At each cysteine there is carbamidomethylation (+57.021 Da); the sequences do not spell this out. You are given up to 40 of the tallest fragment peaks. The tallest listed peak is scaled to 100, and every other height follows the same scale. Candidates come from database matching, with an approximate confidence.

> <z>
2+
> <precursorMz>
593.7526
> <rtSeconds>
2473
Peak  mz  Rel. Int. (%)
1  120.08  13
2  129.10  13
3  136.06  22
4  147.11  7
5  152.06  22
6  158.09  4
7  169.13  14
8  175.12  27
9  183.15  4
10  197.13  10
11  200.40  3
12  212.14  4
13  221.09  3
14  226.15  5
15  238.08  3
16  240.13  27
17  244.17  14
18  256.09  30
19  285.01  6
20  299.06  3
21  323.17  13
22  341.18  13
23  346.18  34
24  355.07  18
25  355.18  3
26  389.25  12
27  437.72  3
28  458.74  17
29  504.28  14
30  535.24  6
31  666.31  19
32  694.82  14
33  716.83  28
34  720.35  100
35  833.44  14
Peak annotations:
* 175.12 = y1
* 389.25 = y3
* 504.28 = y4
* 720.35 = y6
* 833.44 = y7
* 158.09 = y1-NH3
* 458.74 = y8-H3PO4 2+
* 256.09 = b3-H3PO4
Peptide matches: {"DGT[Phospho]ISEDTIR": "99%"}
Mods: phosphorylation on T3; Explained intensity: 40%; Protein's organism: Mus musculus; Precursor neutral mass: 1185.491 Da; Stretches of unproven order: D1-T3, S5-E6, T8-I9

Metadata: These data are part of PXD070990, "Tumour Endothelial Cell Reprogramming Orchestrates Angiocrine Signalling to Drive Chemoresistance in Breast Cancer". The sample originates from Mus musculus. Recorded for this sample: strain: MMTV-PyMT tumour-derived cancer cells; material: cultured tumour epithelial cells; time: 2 days; extract: phosphopeptides (TiO2 enrichment). Peptides were produced with trypsin as the protease. Spectra from Q Exactive.